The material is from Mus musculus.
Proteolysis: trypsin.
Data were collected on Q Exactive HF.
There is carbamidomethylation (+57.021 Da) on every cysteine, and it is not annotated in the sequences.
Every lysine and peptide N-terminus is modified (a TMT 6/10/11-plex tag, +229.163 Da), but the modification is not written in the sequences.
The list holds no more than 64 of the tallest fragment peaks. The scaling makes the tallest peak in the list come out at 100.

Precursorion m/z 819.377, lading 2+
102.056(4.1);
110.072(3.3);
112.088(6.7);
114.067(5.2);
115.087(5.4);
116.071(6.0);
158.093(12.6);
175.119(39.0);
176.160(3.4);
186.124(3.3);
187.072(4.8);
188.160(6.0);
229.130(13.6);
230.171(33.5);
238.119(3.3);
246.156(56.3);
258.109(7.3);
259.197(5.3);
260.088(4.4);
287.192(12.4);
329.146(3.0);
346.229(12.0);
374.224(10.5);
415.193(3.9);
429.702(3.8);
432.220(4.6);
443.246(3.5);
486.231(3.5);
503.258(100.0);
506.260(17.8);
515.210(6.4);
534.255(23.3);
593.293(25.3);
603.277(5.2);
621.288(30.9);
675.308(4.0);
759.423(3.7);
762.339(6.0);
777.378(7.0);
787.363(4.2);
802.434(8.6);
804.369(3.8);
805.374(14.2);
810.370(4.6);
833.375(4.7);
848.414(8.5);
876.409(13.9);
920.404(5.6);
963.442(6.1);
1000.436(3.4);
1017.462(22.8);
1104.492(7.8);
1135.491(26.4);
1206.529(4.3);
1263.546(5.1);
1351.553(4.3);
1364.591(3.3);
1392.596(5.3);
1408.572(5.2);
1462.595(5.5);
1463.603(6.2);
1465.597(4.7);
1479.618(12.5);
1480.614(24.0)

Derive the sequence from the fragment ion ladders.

The 2+ precursor at m/z 819.377 corresponds to a neutral mass of 1636.739 Da.

Here is the y series, read from the C-terminus and starting from water plus a proton (19.018):
y1 175.119: +156.101 = R
y2 246.156: +71.037 = A
y? 432.220: +186.064 = a gap consistent with W, or A + D, or E + G
y? 503.258: +71.038 = A
y? 675.308: +172.050 = a gap consistent with D + G
y? 762.339: +87.031 = S
y? 833.375: +71.036 = A
y? 920.404: +87.029 = S
y? 1017.462: +97.058 = P
y? 1104.492: +87.030 = S
y? 1351.553: +247.061 = a gap consistent with C(+57.02) + S
Mass difference, last y ion to MH+: 286.19 = G with the terminal +229.16

b ions in order from the N-terminus, measured from a proton (1.007):
b1 287.192: +286.185 = G with the terminal +229.16
b2 374.224: +87.032 = S
b3 534.255: +160.031 = C(+57.02)
b4 621.288: +87.033 = S
b6 805.374: +184.086 = a gap consistent with P + S
b7 876.409: +71.035 = A
b8 963.442: +87.033 = S
b10 1135.491: +172.049 = a gap consistent with D + G
b11 1206.529: +71.038 = A
b12 1263.546: +57.017 = G
b13 1392.596: +129.050 = E
Taking water and the last b ion from MH+ leaves 227.14 = a gap consistent with A + R, or L/I + N, or Q + V

Putting the steps together: GSCSPSAS[gap 172.049]AGEAR. This is not a full sequence.

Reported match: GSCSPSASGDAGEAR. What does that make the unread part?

GD weighs 172.048, for the gap of 172.049.
Total: 1636.731 Da calculated, 1636.739 Da from the precursor.

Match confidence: very strong
Matched peaks: imm(E) at 102.056, imm(R-NH3) at 112.088, y_1-NH3 at 158.093, y_1 at 175.119, internal-DA at 187.072, y_2-NH3 at 229.130, intact tag at 230.171, y_2 at 246.156, internal-AGE at 258.109, a_1 at 259.197, internal-SGD at 260.088, b_1 at 287.192, internal-AGEA at 329.146, a_2 at 346.229, b_2 at 374.224, y_4-NH3 at 415.193, y_4 at 432.220, y_5-NH3 at 486.231, y_5 at 503.258, a_3 at 506.260, internal-PSASGD at 515.210, b_3 at 534.255, a_4 at 593.293, b_4-H2O at 603.277, b_4 at 621.288, y_7 at 675.308, y_8 at 762.339, a_6 at 777.378, b_6-H2O at 787.363, b_6 at 805.374, precursor-H2O^2+ at 810.370, y_9 at 833.375, a_7 at 848.414, b_7 at 876.409, y_10 at 920.404, b_8 at 963.442, y_11-NH3 at 1000.436, y_11 at 1017.462, y_12 at 1104.492, b_10 at 1135.491, b_11 at 1206.529, b_12 at 1263.546, y_14 at 1351.553, a_13 at 1364.591, b_13 at 1392.596